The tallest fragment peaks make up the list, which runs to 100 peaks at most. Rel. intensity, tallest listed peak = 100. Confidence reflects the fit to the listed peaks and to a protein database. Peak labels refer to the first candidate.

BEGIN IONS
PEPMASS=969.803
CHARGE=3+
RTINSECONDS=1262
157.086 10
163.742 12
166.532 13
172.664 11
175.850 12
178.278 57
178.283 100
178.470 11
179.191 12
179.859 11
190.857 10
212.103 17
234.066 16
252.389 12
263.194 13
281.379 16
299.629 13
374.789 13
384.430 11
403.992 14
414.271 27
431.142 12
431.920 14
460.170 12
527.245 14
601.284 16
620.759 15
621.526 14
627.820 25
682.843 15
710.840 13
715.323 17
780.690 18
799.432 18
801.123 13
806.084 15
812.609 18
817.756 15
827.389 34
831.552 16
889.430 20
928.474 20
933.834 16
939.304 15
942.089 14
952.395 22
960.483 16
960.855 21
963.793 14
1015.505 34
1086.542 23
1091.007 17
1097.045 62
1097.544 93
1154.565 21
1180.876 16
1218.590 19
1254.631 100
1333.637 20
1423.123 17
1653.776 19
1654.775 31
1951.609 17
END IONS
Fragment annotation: 414.271 [y_4]; 799.432 [y_8]; 928.474 [y_9 +E]; 1015.505 [y_10 +S]; 1086.542 [y_11 +A]; 1254.631 [y_13 +PA]; 627.820 [y_13²⁺]; 1097.045 [y_21²⁺]; 601.284 [b_6]; 715.323 [b_7 +N]; 1653.776 [b_15]; 827.389 [b_15²⁺]; 682.843 [y_14-H2O²⁺]; 963.793 [precursor-H2O³⁺]; 527.245 [internal-PAASEA]; 1097.544 [y_21²⁺ 13C]; 1654.775 [b_15 13C]
Assignment: IETEGANPAEQKQEQPAASEAAENPVAK
How sure: highly likely
Theoretical neutral mass: 2906.3894 Da | Bonds covered: 8 of 27 | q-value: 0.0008 | Observed mass: 2906.387 Da | Order taken from the database: I1-A6, P8-Q15, P16-A17, A21-N24, P25-K28

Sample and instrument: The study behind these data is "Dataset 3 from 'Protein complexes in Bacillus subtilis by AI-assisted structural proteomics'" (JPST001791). Organism(s): Bacillus subtilis subsp. subtilis str. 168. Sample details: strain: 168; material: cells, soluble proteome; treatment: in-cell crosslinking with DSSO; extract: crosslinked peptides enriched by cation exchange and size exclusion chromatography. For digestion, trypsin was used. Analysis was carried out on Orbitrap Fusion Lumos.